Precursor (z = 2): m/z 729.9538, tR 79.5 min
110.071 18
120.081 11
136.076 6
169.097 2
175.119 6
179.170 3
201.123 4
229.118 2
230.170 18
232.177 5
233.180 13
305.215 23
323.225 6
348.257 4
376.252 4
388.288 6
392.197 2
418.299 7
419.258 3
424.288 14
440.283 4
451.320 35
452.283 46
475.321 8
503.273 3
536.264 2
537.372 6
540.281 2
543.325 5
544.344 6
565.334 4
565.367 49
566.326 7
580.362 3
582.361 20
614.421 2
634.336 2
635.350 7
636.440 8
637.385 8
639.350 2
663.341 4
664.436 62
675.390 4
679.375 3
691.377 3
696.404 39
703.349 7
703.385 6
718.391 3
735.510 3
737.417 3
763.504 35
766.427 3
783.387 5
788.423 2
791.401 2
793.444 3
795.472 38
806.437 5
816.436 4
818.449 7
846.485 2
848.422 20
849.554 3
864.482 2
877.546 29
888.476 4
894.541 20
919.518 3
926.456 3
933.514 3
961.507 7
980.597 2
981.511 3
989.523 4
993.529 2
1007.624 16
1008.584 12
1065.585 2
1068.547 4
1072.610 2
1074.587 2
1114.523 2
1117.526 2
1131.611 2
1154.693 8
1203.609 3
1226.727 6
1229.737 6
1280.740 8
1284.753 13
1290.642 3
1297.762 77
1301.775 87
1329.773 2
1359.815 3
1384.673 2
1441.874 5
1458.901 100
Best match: [TMTpro]-FLVVNMK[TMTpro]
Chance of being right: 99%
Elemental formula: C56[13C]14H117N11[15N]4O15S
Theoretical neutral mass: 1457.8925 Da
Intensity explained: 52%
Backbone bonds with an ion: 6 of 6
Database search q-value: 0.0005
Peak annotations: {"451.320": "y1+ +K[TMTpro]", "582.361": "y2+ +M", "696.404": "y3+ +N", "795.472": "y4+ +V", "894.541": "y5+ +V", "1007.624": "y6+ +L", "452.283": "b1+ +[TMTpro]-F", "565.367": "b2+ +L", "664.436": "b3+ +V", "763.504": "b4+ +V", "877.546": "b5+ +N", "1008.584": "b6+ +M", "565.334": "y2-NH3+", "679.375": "y3-NH3+", "424.288": "a1+", "537.372": "a2+", "636.440": "a3+", "735.510": "a4+", "849.554": "a5+", "980.597": "a6+", "1458.901": "prec+", "120.081": "F immonium", "305.215": "tag ion"}

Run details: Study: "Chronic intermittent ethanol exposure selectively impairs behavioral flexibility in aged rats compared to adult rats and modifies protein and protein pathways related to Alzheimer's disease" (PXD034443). Species: Rattus norvegicus. Sample details: material: hippocampus; time: aged (70 weeks old at start); tmt mix: ethanol gavage and water gavage rats; fraction: 3. Peptides were generated by digestion with trypsin. Acquisition instrument: Q Exactive HF.